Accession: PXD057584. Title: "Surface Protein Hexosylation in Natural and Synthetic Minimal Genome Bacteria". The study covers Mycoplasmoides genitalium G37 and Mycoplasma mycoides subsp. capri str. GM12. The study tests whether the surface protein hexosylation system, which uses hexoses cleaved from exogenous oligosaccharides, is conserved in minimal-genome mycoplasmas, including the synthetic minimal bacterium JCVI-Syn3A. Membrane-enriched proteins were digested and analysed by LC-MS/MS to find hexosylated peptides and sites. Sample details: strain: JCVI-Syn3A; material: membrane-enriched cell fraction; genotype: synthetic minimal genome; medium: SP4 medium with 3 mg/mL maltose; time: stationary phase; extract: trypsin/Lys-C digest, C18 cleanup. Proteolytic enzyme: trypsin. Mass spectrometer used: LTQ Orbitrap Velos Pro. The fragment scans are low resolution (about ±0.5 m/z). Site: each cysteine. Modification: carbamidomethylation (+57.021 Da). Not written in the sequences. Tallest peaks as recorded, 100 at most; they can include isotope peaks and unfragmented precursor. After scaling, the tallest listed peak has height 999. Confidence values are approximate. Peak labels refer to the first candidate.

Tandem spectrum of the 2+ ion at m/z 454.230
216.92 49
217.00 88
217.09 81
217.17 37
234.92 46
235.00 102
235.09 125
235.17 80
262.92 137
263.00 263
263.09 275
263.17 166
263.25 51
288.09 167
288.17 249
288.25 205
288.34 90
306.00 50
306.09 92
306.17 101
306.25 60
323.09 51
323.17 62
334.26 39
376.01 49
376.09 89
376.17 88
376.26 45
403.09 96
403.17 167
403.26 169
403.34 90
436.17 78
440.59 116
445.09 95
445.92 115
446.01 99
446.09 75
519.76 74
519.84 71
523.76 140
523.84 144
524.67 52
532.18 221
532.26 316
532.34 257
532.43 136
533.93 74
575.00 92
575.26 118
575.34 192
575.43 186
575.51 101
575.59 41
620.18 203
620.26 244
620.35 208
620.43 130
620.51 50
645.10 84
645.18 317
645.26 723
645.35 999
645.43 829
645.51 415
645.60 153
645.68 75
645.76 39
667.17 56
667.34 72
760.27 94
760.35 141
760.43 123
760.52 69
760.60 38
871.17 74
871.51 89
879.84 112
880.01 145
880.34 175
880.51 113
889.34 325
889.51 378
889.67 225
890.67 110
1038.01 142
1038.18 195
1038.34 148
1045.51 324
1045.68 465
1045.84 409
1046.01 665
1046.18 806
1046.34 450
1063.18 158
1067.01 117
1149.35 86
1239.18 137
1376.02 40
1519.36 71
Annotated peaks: 645.35 y5, 532.26 y4, 263.09 b2, 288.17 y2, 620.26 b5, 403.26 y3, 760.35 y6, 235.09 a2, 445.09 p-H2O 2+, 376.09 b3, 323.17 y5 2+
ID: FDLEDLR
Est. probability: 65%